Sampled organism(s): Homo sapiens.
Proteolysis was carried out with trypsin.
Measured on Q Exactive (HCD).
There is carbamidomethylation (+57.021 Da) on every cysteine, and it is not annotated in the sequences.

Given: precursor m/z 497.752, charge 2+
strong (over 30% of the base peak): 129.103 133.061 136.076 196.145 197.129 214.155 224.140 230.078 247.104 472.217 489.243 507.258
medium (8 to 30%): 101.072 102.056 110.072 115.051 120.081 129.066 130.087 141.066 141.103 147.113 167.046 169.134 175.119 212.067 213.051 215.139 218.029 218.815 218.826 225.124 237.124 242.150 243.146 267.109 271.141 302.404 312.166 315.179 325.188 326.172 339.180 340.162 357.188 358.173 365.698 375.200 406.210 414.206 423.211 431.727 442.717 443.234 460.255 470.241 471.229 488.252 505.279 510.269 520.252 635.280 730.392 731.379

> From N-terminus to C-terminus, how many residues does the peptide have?
7 residues.

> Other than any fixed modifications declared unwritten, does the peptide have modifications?
Yes. To be listed: a diglycine remnant of ubiquitin on K5.

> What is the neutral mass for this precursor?
(m/z − 1.00728) × 2 = 993.489 Da.

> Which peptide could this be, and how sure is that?
QLTYK[GG]NN
Assignment confidence: confident

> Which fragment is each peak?
197.13: internal-LT-H2O
133.06: y1+
136.08: imm(Y)
214.16: a2+
507.26: internal-TYK[GG]
224.14: b2-H2O+
230.08: y2-NH3+
489.24: y3+
247.10: y2+
472.22: y3-NH3+
357.19: internal-K[GG]N
115.05: y1-H2O+
225.12: b2-NH3+
325.19: b3-H2O+
326.17: b3-NH3+
488.25: b4-H2O+
101.07: a1+
406.21: internal-YK[GG]
242.15: b2+
730.39: b5-H2O+
471.23: y3-H2O+
431.73: b6++
520.25: internal-YK[GG]N
365.70: b5-H2O++
423.21: b6-NH3++
215.14: internal-LT
635.28: y4-NH3+
731.38: b5-NH3+